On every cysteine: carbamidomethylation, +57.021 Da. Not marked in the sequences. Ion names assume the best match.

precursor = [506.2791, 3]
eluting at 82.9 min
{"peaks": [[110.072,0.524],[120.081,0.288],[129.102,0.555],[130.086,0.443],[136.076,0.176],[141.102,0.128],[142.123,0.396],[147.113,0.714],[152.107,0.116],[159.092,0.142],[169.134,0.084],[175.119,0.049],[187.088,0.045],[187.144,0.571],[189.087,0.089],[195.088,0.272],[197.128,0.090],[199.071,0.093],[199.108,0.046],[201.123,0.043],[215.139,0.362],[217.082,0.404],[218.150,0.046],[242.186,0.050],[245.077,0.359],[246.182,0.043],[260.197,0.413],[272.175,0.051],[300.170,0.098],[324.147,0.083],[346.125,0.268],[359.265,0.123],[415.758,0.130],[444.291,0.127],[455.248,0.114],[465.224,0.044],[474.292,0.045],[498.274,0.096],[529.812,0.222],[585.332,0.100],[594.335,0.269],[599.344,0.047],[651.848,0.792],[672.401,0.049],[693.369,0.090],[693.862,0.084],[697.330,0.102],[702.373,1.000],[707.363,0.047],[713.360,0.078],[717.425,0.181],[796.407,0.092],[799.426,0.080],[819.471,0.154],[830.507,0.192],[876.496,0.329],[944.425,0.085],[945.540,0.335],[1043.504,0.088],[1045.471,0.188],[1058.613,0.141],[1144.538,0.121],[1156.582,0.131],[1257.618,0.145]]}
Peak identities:
y(1)-H2O	129.102
y(1)-NH3	130.086
y(1)	147.113
a(2)	187.144
internal TD-CO	189.087
b(2)-H2O	197.128
internal TD-H2O	199.071
internal LS	201.123
b(2)	215.139
internal TD	217.082
y(2)-H2O	242.186
internal DE	245.077
y(2)	260.197
internal TDE	346.125
y(3)	359.265
y(7)^2+	415.758
y(4)	474.292
y(9)^2+	529.812
y(10)-H2O^2+	585.332
y(10)^2+	594.335
y(11)^2+	651.848
y(12)-H2O^2+	693.369
y(12)-NH3^2+	693.862
y(12)^2+	702.373
y(6)	717.425
y(7)	830.507
y(8)	945.540
y(9)	1058.613
Proposed sequence: ITDEIDLSRDVLK
How sure: high
Modifications: none | Calculated monoisotopic mass: 1515.8144 Da | Share of listed intensity explained: 63% | Cleavages seen: 11 of 12 | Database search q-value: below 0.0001 | Source protein: Zinc finger ZPR1-type domain-containing protein (NEMVEDRAFT_v1g186301, A7S6J5) | Precursor neutral mass: 1515.815 Da | Residues whose order the peaks leave open: S8-R9

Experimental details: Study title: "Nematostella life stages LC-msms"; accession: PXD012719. Sample source (organism): Nematostella vectensis. The proteins underwent trypsin digestion. Instrument: Q Exactive, HCD.